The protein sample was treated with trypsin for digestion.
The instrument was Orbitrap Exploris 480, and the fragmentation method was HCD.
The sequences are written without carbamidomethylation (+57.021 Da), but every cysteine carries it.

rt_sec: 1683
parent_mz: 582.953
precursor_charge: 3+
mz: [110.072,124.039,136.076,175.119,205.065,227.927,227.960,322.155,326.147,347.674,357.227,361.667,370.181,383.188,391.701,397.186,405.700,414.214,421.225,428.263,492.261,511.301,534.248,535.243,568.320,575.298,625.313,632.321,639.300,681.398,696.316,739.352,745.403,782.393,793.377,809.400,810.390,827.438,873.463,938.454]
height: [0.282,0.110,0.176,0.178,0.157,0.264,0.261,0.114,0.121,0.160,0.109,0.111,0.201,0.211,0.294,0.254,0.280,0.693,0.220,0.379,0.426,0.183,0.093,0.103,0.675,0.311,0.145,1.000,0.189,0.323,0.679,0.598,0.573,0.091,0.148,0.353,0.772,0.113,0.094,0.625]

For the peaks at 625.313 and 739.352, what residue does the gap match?
The distance between the peaks is 114.039, which fits the residue mass of asparagine (N), 114.043.

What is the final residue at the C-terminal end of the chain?
Arginine, symbol R.

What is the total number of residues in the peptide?
15 amino acid residues.

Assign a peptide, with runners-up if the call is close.
LYHPNNAQLGM[+15.9949]AVM[+15.9949]R
Probability correct: 99%

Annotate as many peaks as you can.
* 110.072 = immonium H
* 136.076 = immonium Y
* 175.119 = y1
* 205.065 = int GM[+15.9949]
* 322.155 = y2
* 326.147 = int PNN
* 357.227 = y3-CH4SO
* 361.667 = b6-NH3++
* 370.181 = b6++
* 397.186 = b7-NH3++
* 405.700 = b7++
* 414.214 = b3
* 421.225 = y3
* 428.263 = y4-CH4SO
* 492.261 = y4
* 575.298 = y5-CH4SO
* 625.313 = b5
* 632.321 = y6-CH4SO
* 639.300 = y5
* 696.316 = y6
* 739.352 = b6
* 745.403 = y7-CH4SO
* 782.393 = a7
* 809.400 = y7
* 810.390 = b7
* 873.463 = y8-CH4SO
* 938.454 = b8

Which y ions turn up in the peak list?
y1, y2, y3, y4, y5, y6 and y7.

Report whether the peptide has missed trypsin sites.
Missed sites: 0.

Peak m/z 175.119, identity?
The peak at m/z 175.119 is the ion y1, which here means the last residue (R), charge 1+.

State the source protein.
[histone H3]-lysine(4) N-trimethyltransferase (SMYD1, A0A0P6JCR5, Heterocephalus glaber), residues 384 to 398; the same sequence is also encoded elsewhere (other genes: 1).